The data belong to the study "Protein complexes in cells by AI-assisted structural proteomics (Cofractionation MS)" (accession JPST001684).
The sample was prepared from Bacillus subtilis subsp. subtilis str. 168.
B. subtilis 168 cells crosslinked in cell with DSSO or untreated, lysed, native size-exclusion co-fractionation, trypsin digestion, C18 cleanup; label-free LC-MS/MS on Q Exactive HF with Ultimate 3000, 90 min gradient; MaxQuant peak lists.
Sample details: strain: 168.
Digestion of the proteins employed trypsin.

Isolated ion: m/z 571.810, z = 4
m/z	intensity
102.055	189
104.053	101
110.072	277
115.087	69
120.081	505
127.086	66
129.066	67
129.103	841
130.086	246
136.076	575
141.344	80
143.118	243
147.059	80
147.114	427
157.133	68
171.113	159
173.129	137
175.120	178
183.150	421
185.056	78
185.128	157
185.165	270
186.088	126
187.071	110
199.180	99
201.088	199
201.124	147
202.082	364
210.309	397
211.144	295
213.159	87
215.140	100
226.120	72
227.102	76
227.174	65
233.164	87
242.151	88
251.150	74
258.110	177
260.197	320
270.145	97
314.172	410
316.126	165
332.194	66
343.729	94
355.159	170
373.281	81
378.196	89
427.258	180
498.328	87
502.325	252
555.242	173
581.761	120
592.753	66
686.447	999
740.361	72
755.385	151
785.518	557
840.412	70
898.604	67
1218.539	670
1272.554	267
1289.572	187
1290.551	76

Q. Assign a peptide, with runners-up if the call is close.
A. {"SNNYKPEQAEGAPLVIAEILK": "near certain"}

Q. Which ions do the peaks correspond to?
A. 102.055 = immonium E, 129.066 = int GA, 129.103 = y1-H2O, 130.086 = y1-NH3, 136.076 = immonium Y, 147.114 = y1, 157.133 = int IA-CO, 183.150 = int PL-CO, 185.056 = b2-NH3, 185.128 = int IA, 185.165 = int LV-CO, 187.071 = int EG, 199.180 = int IL-CO, 201.088 = int AE, 202.082 = b2, 211.144 = int PL, 213.159 = int LV, 226.120 = int GAP, 227.102 = int PE, 227.174 = int IL, 258.110 = int EQ, 260.197 = y2, 314.172 = int IAE, 316.126 = b3, 343.729 = y6++, 355.159 = int PEQ, 373.281 = y3, 427.258 = int IAEI, 498.328 = y9++, 502.325 = y4, 555.242 = int PEQAE, 686.447 = y6, 785.518 = y7, 898.604 = y8, 1218.539 = b11, 1272.554 = b12-NH3, 1289.572 = b12

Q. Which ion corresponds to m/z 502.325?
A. The signal at m/z 502.325 corresponds to y4, namely the last 4 residues (EILK), charge 1+.

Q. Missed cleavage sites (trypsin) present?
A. No missed sites.